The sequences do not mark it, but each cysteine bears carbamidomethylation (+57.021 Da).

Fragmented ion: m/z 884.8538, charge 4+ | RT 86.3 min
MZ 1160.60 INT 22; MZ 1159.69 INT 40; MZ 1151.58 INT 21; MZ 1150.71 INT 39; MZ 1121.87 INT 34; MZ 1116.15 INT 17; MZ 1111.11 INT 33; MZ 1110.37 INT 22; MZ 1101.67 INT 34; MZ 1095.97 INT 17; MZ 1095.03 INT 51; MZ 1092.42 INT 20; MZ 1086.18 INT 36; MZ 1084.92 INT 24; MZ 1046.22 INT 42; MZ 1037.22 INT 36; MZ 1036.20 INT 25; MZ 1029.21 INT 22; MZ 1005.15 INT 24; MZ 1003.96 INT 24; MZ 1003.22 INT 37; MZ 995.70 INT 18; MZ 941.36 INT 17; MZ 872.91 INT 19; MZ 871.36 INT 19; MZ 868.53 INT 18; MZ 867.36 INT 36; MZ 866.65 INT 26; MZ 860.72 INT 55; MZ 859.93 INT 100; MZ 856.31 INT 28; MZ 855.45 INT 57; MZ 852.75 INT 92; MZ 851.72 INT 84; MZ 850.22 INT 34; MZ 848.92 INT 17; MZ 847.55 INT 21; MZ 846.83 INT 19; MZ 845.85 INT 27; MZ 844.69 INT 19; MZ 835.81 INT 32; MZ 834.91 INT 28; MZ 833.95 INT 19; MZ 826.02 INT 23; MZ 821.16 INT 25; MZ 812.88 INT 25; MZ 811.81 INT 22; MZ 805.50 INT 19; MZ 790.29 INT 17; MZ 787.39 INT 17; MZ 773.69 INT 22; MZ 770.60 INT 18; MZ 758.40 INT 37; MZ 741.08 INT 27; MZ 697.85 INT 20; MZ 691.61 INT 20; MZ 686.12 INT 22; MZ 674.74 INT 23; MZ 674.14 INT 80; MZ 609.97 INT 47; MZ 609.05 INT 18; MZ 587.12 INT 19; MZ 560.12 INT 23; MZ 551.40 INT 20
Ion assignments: y4 = 560.12, b8-H2O = 871.36, y20²⁺ or b22²⁺ = 1159.69
Shortlist:
1. TDDQENVSSDGAQPS[+79.9663]DGAS[+79.9663]PAKESEEKGEFHK: possible, 60%
2. TDDQENVSSDGAQPSDGAS[+79.9663]PAKES[+79.9663]EEKGEFHK: unlikely, 5%
3. T[+79.9663]DDQENVSSDGAQPSDGAS[+79.9663]PAKESEEKGEFHK: unlikely, 5%
Precursor neutral mass: 3535.386 Da

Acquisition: The biological material was derived from Mus musculus. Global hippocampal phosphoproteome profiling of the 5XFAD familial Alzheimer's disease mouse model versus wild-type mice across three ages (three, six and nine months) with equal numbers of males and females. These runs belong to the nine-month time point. Proteins were subjected to digestion with trypsin. Instrument used: LTQ Orbitrap Elite. Fragmentation used: CID. Fragment tolerance: 0.5 m/z.